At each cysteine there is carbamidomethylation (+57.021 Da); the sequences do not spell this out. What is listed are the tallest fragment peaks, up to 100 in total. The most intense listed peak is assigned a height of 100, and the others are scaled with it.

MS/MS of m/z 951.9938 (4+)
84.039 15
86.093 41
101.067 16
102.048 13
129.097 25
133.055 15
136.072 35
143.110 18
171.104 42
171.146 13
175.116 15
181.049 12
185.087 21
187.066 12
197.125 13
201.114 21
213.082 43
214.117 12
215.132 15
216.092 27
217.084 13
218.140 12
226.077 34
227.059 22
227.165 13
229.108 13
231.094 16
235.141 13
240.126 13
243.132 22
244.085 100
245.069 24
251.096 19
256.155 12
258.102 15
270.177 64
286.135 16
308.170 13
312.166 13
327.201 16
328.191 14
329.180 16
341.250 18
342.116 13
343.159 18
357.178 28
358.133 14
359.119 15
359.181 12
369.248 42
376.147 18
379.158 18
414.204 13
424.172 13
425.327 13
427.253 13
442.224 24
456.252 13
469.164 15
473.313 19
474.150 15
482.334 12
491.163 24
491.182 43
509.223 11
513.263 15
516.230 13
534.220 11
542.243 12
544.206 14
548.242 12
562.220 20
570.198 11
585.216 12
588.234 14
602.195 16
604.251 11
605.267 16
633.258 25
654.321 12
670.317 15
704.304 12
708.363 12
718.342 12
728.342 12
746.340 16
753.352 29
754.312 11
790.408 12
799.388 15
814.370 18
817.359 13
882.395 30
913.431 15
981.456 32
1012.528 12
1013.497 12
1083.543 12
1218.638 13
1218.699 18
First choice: AVVVIDENDQVVYSQLVNEITEEPDYDAALAALKA (confidence 0.60)
Labelled peaks:
* 270.177 = b3
* 369.248 = b4
* 473.313 = y5
* 101.067 = y2-NH3²⁺
* 1218.638 = y12
* 482.334 = b5
* 1083.543 = b10

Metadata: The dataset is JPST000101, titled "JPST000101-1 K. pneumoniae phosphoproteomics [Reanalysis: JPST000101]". The sample was obtained from Klebsiella pneumoniae. For digestion, trypsin was used. Instrument for these spectra: TripleTOF 5600.